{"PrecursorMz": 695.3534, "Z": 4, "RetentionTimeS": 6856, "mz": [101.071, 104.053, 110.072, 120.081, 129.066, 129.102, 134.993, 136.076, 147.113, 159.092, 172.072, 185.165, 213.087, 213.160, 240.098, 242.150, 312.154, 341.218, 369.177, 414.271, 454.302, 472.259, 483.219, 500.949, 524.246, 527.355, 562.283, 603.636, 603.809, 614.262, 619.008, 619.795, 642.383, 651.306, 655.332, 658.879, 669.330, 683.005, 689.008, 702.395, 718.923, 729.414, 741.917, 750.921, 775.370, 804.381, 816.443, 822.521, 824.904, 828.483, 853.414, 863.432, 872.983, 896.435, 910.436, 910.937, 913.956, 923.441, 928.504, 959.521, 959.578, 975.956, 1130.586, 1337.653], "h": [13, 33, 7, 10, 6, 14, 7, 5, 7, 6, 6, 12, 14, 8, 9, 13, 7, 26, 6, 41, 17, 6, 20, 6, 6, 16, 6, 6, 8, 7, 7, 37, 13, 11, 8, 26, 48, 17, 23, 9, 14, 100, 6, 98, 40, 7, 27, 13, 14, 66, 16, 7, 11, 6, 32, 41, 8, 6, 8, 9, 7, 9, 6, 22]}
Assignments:
| m/z | ion |
|---|---|
| 104.053 | Imm-M |
| 110.072 | Imm-H |
| 129.102 | y1-H2O |
| 147.113 | y1 |
| 172.072 | int GN |
| 213.087 | int PD |
| 312.154 | int DVP |
| 369.177 | int PDVG |
| 414.271 | y4 |
| 483.219 | int PDVGN |
| 524.246 | b5 |
| 527.355 | y5 |
| 562.283 | b11++ |
| 614.262 | int PDVGNM |
| 619.795 | b12++ |
| 642.383 | y6 |
| 669.330 | b13++ |
| 729.414 | y7 |
| 775.370 | b15++ |
| 824.904 | b16++ |
| 828.483 | y8 |
| 853.414 | b17++ |
| 910.436 | b18++ |
| 910.937 | b18++ M+1 |
| 959.521 | y9 |
| 975.956 | b19++ |
| 1130.586 | y11 |
| 1337.653 | b13 |
Top candidate: SVEHAKPTAAMDVPDVGNMVSDLPGLK, almost certain
Mods: none
Formula: C119H196N32O40S2
Mass error: +4.2 ppm
Backbone bonds with an ion: 14 of 26
Taxon: Homo sapiens
Stretches of unproven order: S1-A5, K6-M11, P14-D15, P24-L26

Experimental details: The sample was obtained from Homo sapiens. Sample conditions: strain: U2OS; material: cells; method: Q Exactive HF. The digestion used trypsin. Peptides were fragmented with HCD.